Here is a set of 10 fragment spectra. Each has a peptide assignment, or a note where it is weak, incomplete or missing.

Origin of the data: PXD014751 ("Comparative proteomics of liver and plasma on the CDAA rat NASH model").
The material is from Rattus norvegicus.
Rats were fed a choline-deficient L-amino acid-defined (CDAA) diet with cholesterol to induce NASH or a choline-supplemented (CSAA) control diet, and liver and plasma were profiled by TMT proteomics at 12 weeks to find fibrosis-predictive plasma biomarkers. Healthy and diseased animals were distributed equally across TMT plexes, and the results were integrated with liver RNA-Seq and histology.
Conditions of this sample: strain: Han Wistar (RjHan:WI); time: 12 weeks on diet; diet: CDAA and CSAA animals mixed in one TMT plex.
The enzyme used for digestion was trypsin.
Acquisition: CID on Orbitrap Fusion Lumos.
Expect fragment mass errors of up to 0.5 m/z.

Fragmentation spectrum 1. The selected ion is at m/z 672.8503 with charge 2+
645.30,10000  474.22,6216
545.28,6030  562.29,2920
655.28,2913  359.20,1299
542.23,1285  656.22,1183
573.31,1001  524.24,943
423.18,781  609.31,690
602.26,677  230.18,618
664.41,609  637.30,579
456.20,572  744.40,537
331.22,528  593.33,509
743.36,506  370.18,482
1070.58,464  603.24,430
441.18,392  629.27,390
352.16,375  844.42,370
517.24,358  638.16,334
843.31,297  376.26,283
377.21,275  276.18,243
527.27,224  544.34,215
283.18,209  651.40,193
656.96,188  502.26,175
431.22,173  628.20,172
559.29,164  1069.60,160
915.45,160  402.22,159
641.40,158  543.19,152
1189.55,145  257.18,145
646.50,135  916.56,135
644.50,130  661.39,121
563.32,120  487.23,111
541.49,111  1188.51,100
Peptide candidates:
1) [+229.1629]-EQDLQPETR, probability 0.35
Labelled peaks: y2 (276.18) | a1 (331.22) | b1 (359.20) | b3 (602.26) | y6 (743.36) | b5 (843.31)

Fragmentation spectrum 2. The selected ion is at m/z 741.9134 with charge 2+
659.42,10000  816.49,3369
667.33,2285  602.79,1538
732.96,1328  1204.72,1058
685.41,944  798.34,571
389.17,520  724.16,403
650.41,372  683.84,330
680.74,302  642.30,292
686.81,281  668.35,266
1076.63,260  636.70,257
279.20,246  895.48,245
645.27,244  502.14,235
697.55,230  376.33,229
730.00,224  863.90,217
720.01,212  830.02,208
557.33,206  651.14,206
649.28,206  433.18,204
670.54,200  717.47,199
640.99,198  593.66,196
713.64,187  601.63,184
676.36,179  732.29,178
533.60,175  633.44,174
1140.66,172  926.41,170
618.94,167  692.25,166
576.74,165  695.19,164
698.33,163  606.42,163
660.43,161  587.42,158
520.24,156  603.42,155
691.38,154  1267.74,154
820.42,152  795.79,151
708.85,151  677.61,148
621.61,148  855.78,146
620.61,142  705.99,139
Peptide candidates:
1) [+229.1629]-LTLQMPYQLF, probability 0.99
Source protein: Cytosolic 10-formyltetrahydrofolate dehydrogenase (Aldh1l1, P28037)
Labelled peaks: y2 (279.20) | y3-H2O (389.17) | b3 (557.33) | y5-H2O (649.28) | y5-NH3 (650.41) | y5 (667.33) | b4 (685.41) | prec-H2O^2 (732.96) | b5 (816.49) | b6-H2O (895.48) | b7 (1076.63) | b8 (1204.72)

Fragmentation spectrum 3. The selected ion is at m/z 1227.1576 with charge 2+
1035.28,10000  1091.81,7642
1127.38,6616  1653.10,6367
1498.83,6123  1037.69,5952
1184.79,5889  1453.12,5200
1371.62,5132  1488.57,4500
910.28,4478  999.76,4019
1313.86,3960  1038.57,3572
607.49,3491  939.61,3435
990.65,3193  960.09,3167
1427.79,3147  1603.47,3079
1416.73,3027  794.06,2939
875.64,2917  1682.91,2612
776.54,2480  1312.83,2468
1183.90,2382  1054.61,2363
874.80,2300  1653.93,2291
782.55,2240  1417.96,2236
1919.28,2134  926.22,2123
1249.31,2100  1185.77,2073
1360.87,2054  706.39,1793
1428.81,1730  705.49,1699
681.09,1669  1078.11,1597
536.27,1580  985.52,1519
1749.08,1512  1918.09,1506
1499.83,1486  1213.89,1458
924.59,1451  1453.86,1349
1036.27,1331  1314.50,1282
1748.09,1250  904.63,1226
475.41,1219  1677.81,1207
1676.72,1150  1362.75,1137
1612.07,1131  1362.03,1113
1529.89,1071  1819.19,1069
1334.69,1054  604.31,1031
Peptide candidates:
1) [+229.1629]-TITHELLPSINDIAAVGPESF, probability 0.85
Source protein: Serum paraoxonase/arylesterase 1 (Pon1, P55159)
Labelled peaks: y5 (536.27) | y7 (706.39) | b12^2 (782.55) | b15^2 (910.28) | b6 (924.59) | b7 (1037.69) | b7 M+1 (1038.57) | b10 (1334.69) | y14 (1416.73) | y15 (1529.89) | b13 (1676.72) | b13 M+1 (1677.81) | b14 (1748.09) | b14 M+1 (1749.08) | b15 (1819.19) | b16 (1918.09) | b16 M+1 (1919.28)

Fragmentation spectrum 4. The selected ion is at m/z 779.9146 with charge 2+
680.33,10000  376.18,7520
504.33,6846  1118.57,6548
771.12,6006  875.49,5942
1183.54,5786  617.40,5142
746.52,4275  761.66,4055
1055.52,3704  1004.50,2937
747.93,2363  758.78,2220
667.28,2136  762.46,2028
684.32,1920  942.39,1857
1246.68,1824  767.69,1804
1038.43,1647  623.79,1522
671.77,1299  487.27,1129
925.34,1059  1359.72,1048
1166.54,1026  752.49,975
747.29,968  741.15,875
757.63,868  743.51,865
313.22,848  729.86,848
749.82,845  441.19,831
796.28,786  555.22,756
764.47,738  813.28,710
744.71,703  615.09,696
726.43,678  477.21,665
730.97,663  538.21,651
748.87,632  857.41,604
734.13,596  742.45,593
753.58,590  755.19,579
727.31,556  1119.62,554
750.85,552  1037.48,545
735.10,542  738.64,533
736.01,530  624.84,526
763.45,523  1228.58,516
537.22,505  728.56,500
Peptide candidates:
1) AQLQNEEELQK[+229.1629], probability 0.99
Labelled peaks: b3 (313.22) | y1 (376.18) | b4 (441.19) | y2-NH3 (487.27) | y2 (504.33) | b5-H2O (537.22) | b5-NH3 (538.21) | b5 (555.22) | y3 (617.40) | y8^2 (623.79) | b6-NH3 (667.28) | y9^2 (680.33) | b6 (684.32) | y4 (746.52) | prec-H2O^2 (771.12) | b7-NH3 (796.28) | b7 (813.28) | y5-H2O (857.41) | y5 (875.49) | b8-NH3 (925.34) | b8 (942.39) | y6 (1004.50) | b9-H2O (1037.48) | b9-NH3 (1038.43) | b9 (1055.52) | y7 (1118.57) | y7 M+1 (1119.62) | b10-NH3 (1166.54) | b10 (1183.54) | y8-H2O (1228.58) | y8 (1246.68) | y9 (1359.72)

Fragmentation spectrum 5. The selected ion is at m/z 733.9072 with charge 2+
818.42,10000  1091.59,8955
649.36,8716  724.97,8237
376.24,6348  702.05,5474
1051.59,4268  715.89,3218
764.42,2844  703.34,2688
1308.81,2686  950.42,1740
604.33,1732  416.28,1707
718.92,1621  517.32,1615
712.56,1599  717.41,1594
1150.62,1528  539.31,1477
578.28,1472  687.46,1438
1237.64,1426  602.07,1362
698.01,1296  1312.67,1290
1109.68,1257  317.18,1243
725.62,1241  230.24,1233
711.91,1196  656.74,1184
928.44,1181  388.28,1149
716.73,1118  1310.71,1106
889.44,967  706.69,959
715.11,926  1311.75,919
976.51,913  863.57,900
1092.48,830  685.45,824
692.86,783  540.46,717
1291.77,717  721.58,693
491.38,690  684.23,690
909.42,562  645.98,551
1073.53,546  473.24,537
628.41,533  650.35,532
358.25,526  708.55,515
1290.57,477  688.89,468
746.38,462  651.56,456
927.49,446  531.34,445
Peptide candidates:
1) [+229.1629]-SVTSVDASDK[+229.1629], probability 0.99
Source protein: Glycine N-methyltransferase (Gnmt, P13255)
Labelled peaks: b1 (317.18) | y1-H2O (358.25) | y1 (376.24) | a2 (388.28) | b2 (416.28) | y2-H2O (473.24) | y2 (491.38) | b3 (517.32) | y3 (578.28) | b4 (604.33) | y4 (649.36) | y4 M+1 (650.35) | b5-H2O (685.45) | b5 (703.34) | prec-H2O^2 (724.97) | y5-H2O (746.38) | y5 (764.42) | b6 (818.42) | y6 (863.57) | b7 (889.44) | y7 (950.42) | b8 (976.51) | y8 (1051.59) | b9-H2O (1073.53) | b9 (1091.59) | b9 M+1 (1092.48) | y9 (1150.62)

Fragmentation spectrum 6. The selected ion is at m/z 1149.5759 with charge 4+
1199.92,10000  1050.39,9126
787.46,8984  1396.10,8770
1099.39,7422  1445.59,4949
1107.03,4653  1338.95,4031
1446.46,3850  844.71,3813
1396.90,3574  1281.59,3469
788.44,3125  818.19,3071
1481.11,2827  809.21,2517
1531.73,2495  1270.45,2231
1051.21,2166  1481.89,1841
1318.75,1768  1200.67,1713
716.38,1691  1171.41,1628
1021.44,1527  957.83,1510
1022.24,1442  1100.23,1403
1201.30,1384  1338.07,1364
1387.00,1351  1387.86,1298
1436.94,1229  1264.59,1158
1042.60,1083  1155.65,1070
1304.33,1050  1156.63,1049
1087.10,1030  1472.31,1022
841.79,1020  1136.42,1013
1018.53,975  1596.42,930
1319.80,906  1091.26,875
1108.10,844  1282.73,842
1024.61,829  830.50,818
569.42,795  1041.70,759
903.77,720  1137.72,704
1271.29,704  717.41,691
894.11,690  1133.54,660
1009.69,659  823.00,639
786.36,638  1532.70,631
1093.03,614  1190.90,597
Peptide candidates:
1) [+229.1629]-INC[+57.0215]VAPGTIYSQTAVDNYGELGQTMFEMAFEN[+0.9840]IPAK[+229.1629]R, probability 0.55
2) [+229.1629]-INC[+57.0215]VAPGTIYSQTAVDNYGELGQTMFEMAFENIPAK[+229.1629]R via the M+1 peak, probability 0.25
3) [+229.1629]-INC[+57.0215]VAPGTIYSQTAVDNYGELGQ[+0.9840]TMFEMAFENIPAK[+229.1629]R, probability 0.10
Source protein: Peroxisomal trans-2-enoyl-CoA reductase (Pecr, Q9WVK3)
Labelled peaks (top candidate): b4 (716.38) | b4 M+1 (717.41) | b5 (787.46) | b5 M+1 (788.44) | b13^2 (818.19) | b8-H2O (1024.61) | b8 (1042.60) | b18^2 (1099.39) | y17^2 (1107.03) | b9-H2O (1137.72) | b9 (1155.65) | y19^2 (1199.92) | y32^3 (1270.45) | y20^2 (1281.59) | b10 (1318.75) | b10 M+1 (1319.80) | y21^2 (1338.95) | y22^2 (1396.10) | y23-H2O^2 (1436.94) | y23^2 (1445.59) | y24-H2O^2 (1472.31) | y24^2 (1481.11) | y25^2 (1531.73)

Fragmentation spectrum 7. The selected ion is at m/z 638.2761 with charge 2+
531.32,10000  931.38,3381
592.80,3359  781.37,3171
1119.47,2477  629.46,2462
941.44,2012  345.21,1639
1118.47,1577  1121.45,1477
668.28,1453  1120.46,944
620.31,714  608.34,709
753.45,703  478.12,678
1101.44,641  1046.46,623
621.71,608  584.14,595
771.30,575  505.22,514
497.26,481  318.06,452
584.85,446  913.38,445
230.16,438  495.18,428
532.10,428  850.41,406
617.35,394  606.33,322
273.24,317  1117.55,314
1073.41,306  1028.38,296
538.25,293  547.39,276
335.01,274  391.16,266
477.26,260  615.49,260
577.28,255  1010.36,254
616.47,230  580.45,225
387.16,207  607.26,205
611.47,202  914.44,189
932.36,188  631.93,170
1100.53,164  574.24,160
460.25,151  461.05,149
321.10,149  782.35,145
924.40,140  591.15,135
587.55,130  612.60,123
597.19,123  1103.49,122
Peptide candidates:
1) [+229.1629]-DC[+57.0215]YLC[+57.0215]C[+57.0215]R, probability 0.99
Source protein: Cystathionine gamma-lyase (Cth, P18757)
Labelled peaks: y2-NH3 (318.06) | y2 (335.01) | b1 (345.21) | y3-NH3 (478.12) | y3 (495.18) | b2 (505.22) | y4 (608.34) | prec-H2O^2 (629.46) | b3 (668.28) | y5 (771.30) | b4 (781.37) | b4 M+1 (782.35) | y6 (931.38) | y6 M+1 (932.36) | b5 (941.44) | a6 (1073.41) | b6 (1101.44)

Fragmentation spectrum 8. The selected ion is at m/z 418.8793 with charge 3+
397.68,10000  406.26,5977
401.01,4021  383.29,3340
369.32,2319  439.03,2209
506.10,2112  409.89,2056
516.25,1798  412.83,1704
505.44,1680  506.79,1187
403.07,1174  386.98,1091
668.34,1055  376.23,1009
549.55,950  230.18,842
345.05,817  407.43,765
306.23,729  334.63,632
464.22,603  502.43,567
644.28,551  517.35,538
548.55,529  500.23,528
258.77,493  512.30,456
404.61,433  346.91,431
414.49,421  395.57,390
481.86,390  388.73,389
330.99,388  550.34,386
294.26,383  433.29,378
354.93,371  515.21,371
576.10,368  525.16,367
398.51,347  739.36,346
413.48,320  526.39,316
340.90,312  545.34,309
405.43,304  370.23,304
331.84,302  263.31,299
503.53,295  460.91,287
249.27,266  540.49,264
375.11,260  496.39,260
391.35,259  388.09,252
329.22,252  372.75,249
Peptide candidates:
1) [+229.1629]-SFM[+15.9949]GAFHGR, probability 0.85
Source protein: 4-aminobutyrate aminotransferase, mitochondrial (Abat, P50554)
Labelled peaks: y3 (369.32) | prec-H2O^3 (412.83) | b2 (464.22) | y4 (516.25) | y4 M+1 (517.35) | y6 (644.28) | b4 (668.34) | b5 (739.36)

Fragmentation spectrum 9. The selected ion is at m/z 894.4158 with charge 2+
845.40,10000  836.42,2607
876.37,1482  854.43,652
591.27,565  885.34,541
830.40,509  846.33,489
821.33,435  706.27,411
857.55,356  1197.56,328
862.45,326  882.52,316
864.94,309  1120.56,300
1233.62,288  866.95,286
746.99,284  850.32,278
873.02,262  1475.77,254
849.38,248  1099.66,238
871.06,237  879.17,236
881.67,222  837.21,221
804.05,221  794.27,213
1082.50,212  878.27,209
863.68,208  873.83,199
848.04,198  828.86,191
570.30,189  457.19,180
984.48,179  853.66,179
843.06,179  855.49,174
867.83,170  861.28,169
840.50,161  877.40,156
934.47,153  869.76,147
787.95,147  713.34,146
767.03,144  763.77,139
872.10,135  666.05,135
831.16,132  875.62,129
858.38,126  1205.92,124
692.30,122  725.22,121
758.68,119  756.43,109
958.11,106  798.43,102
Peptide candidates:
1) [+229.1629]-ASS[+79.9663]LGEIDDSSELR, probability 0.65
2) [+229.1629]-AS[+79.9663]SLGEIDDSSELR, probability 0.30
Source protein: Serine/threonine-protein kinase N2 (Pkn2, O08874)
Labelled peaks (top candidate): b3-H3PO4 (457.19) | b4-H3PO4 (570.30) | y5 (591.27) | y6 (706.27) | b6-H3PO4 (756.43) | y7 (821.33) | b6-H2O (836.42) | prec-H3PO4^2 (845.40) | b6 (854.43) | b6 M+1 (855.49) | prec-H2O^2 (885.34) | b8-H3PO4 (984.48) | b8 (1082.50) | b9-H3PO4 (1099.66) | y10 (1120.56) | b9 (1197.56) | y11 (1233.62)

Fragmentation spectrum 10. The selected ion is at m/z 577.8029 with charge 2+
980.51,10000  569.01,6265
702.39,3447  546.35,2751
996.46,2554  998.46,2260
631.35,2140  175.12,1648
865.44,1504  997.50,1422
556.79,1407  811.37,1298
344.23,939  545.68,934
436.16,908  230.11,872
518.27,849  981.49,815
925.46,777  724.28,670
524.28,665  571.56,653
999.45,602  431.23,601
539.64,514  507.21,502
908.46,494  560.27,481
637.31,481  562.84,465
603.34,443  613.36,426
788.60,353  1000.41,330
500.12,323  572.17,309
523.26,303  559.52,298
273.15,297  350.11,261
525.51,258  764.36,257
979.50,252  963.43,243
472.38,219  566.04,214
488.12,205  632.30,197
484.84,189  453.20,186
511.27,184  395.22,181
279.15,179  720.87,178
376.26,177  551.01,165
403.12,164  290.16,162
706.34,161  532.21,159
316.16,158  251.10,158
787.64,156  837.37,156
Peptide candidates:
1) [+229.1629]-NSSIAYDR, probability 0.99
Source protein: Argininosuccinate lyase (Asl, P20673)
Labelled peaks: y1 (175.12) | y2-NH3 (273.15) | y2 (290.16) | b1 (344.23) | b2 (431.23) | y3-NH3 (436.16) | y3 (453.20) | y4-NH3 (507.21) | b3 (518.27) | y4 (524.28) | prec-H2O^2 (569.01) | a4 (603.34) | b4-H2O (613.36) | b4 (631.35) | b4 M+1 (632.30) | y5 (637.31) | b5 (702.39) | y6 (724.28) | y7 (811.37) | b6 (865.44) | b7-NH3 (963.43) | b7 (980.51) | b7 M+1 (981.49)